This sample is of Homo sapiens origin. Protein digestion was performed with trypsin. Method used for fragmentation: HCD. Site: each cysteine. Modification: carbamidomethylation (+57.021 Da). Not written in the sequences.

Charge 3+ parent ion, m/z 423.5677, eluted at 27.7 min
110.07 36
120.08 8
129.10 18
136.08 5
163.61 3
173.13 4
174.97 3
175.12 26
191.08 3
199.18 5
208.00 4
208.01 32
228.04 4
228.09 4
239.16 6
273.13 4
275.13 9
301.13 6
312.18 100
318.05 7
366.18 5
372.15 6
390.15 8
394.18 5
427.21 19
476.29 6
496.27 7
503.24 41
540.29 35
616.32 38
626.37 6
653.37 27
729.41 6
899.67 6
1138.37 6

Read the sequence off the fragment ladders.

For the precursor at m/z 423.5677 in charge state 3+, the neutral mass is 1267.681 Da.

y ladder from the C-terminus, baseline water + proton = 19.018:
y1 175.12: +156.10 = R
y2 312.18: +137.06 = H
y3 427.21: +115.03 = D
y4 540.29: +113.08 = L/I
y5 653.37: +113.08 = L/I
From the final y ion to the full peptide (MH+): 615.32 = residues left unassigned

b ladder, starting at 1.007 for a proton, read from the N-terminus:
b2 275.13: +274.12 = a mass that would fit H + H
b3 390.15: +115.02 = D
b4 503.24: +113.09 = L/I
b5 616.32: +113.08 = L/I
b6 729.41: +113.09 = L/I

Combined: [274.12 Da]DLLLLDHR. These steps give only the mass of each gap. L stands for leucine or isoleucine, which have the same mass.

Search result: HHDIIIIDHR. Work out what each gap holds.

HH weighs 274.118, for the gap of 274.12.
The whole peptide comes to 1267.679 Da, against 1267.681 measured.

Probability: 0.99
Fragment assignments: 175.12 y1; 312.18 y2; 427.21 y3; 540.29 y4; 653.37 y5; 275.13 b2; 390.15 b3; 503.24 b4; 616.32 b5; 729.41 b6; 372.15 b3-H2O; 366.18 HDI internal; 110.07 imm H